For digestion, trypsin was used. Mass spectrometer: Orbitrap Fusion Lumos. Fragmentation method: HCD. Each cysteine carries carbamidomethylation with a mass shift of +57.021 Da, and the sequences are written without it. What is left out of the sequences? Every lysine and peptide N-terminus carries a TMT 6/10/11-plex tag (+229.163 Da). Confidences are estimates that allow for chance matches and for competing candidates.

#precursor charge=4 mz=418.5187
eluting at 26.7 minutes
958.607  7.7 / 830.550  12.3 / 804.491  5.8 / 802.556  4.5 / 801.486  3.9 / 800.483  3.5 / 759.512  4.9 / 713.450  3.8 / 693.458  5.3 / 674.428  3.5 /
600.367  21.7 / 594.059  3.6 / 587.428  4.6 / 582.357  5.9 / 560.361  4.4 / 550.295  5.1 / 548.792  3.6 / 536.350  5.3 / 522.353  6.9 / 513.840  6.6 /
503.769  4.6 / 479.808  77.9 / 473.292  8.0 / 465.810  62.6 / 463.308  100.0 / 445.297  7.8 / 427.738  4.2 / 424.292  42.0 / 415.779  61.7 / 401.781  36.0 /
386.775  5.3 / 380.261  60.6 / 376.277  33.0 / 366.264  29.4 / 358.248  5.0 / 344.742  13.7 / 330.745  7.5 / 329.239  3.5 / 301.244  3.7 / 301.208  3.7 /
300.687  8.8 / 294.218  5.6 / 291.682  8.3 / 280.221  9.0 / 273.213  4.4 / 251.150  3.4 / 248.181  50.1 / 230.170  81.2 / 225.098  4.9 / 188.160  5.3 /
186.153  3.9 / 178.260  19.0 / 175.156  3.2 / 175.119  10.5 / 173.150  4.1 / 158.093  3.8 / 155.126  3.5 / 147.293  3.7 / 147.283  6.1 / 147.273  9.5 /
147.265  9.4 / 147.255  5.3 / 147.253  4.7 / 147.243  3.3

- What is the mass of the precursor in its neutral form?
  The neutral mass is 1670.046 Da, from (m/z − 1.00728) × 4.

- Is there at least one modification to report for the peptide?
  No modifications to list.

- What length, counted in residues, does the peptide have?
  A total of 9 residues.

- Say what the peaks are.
  * 225.098 = internal HS
* 230.170 = intact tag
* 251.150 = internal LH
* 291.682 = y_3-H2O++
* 294.218 = b_1++
* 300.687 = y_3++
* 344.742 = b_2++
* 376.277 = y_1
* 380.261 = b_3++
* 415.779 = b_4++
* 445.297 = y_2-H2O
* 463.308 = y_2
* 479.808 = b_5++
* 536.350 = b_6++
* 582.357 = y_3-H2O
* 587.428 = b_1
* 600.367 = y_3
* 713.450 = y_4
* 759.512 = b_3
* 802.556 = a_4
* 830.550 = b_4
* 958.607 = b_5

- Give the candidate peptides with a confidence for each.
  KTAAQLHSK, very strong